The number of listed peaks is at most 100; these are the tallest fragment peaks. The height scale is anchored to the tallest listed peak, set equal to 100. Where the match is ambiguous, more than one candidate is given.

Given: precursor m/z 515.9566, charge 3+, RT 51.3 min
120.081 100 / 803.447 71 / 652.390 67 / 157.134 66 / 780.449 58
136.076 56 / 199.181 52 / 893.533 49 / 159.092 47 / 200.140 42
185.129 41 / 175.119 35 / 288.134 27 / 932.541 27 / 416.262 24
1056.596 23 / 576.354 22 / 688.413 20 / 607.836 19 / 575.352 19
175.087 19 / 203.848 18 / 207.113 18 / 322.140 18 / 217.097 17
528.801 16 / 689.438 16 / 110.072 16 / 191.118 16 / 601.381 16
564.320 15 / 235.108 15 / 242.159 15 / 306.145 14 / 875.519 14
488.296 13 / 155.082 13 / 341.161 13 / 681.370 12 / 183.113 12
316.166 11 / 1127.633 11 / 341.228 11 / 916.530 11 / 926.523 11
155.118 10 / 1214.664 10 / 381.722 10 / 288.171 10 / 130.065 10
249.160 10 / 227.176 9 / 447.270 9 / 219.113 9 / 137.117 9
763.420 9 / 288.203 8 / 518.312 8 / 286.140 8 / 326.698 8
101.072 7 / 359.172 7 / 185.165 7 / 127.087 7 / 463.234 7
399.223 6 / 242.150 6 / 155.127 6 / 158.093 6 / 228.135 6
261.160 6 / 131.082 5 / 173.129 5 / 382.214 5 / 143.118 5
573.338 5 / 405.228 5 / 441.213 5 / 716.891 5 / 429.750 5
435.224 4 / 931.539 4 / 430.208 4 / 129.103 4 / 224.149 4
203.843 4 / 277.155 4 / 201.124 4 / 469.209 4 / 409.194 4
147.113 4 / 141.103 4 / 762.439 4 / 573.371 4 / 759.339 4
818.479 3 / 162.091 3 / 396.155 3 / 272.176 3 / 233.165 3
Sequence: IAFSAYLQHVQIR - 0.99
Modified residues: none
Error: +1.0 ppm
Backbone bonds with an ion: 11 of 12
Protein match: Tubulin polyglutamylase TTLL5 (TTLL5, Q6EMB2)
Location: 678-690
Organism: Homo sapiens
Observed mass: 1544.848 Da
Order not fixed by the main ion series: H9-V10
Annotation:
101.072	immonium Q
110.072	immonium H
120.081	immonium F
136.076	immonium Y
157.134	a2
158.093	y1-NH3
175.119	y1
185.129	b2
191.118	int. AF-CO
200.140	int. VQ-CO
207.113	int. FS-CO
217.097	int. FS-H2O
219.113	int. AF
228.135	int. VQ
235.108	int. FS
242.150	int. LQ
249.160	int. YL-CO
277.155	int. YL
288.134	int. AFS-H2O
288.203	y2
306.145	int. AFS
322.140	int. SAY
326.698	y5²⁺
382.214	y6-NH3²⁺
416.262	y3
435.224	int. SAYL
447.270	y7²⁺
469.209	int. FSAY
528.801	y8²⁺
564.320	y9²⁺
607.836	y10²⁺
652.390	y5
681.370	y11²⁺
716.891	y12²⁺
763.420	y6-NH3
780.449	y6
893.533	y7
1056.596	y8
1127.633	y9
1214.664	y10

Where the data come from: The material is from Homo sapiens. Sample details: strain: HEK293; material: cells; method: SILAC labelling; fraction: 13. Digested with trypsin. Ion dissociation was performed by HCD.